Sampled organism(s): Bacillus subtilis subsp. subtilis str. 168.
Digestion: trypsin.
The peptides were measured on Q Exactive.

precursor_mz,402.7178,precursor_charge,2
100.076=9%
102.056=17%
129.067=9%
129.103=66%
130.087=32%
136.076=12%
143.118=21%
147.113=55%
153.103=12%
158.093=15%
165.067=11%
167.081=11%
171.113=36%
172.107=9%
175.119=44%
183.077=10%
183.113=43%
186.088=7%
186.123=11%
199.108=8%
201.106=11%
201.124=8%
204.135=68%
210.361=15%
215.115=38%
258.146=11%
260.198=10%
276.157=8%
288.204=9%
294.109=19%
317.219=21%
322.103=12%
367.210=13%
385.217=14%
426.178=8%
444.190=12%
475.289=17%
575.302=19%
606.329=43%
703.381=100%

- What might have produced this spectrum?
  TPMNTLK
P(correct): 99%

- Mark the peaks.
  y1-18 (129.103); y1-17 (130.087); y1 (147.113); a2 (171.113); b2 (199.108); y2 (260.198); b4-18 (426.178); b4 (444.190); y4 (475.289); y5 (606.329); y6 (703.381)

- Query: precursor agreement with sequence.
  That is an error of -0.1 ppm, since the calculated m/z is 402.7178.

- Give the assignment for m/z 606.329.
  The peak at m/z 606.329 is assigned to y5, which represents the last 5 residues (MNTLK), charge 1+.